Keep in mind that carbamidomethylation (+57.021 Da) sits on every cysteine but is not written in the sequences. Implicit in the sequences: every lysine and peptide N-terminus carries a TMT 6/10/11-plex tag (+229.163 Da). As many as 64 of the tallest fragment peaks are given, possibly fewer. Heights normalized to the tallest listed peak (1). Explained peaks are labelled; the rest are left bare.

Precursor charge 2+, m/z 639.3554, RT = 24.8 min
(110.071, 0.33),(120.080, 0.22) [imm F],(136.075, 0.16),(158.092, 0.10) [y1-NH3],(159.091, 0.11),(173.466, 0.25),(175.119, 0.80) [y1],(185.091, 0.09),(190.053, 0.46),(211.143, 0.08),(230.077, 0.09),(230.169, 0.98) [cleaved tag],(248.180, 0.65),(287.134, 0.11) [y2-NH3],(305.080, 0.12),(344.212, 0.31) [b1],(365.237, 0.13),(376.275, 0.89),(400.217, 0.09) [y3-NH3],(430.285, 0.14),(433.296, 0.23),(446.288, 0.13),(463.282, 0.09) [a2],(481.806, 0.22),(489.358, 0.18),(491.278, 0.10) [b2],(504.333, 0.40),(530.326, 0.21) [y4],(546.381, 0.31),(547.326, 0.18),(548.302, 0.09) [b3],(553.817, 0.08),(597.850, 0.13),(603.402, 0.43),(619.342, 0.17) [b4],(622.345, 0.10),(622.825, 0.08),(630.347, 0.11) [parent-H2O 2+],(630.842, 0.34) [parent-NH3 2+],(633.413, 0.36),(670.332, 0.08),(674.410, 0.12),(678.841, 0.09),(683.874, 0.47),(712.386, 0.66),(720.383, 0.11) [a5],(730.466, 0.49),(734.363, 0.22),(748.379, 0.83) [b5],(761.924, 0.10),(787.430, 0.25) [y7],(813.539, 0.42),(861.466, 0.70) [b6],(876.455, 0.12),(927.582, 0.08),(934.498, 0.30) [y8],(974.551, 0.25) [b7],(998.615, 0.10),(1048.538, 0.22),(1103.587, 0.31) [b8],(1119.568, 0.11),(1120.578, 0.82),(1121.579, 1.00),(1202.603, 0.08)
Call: NFGAELLER, probability 99%
Modified residues: only the fixed ones
Theoretical neutral mass: 1276.6978 Da
Share of listed intensity explained: 36%
Cleavages seen: 8 of 8
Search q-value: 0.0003
Organism: Chaetomium thermophilum
Order not fixed by the main ion series: none

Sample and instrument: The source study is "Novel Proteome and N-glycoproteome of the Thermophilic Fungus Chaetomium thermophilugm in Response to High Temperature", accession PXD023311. organism=Thermochaetoides thermophila. Proteins were proteolysed with trypsin. Measured on Q Exactive Plus (HCD).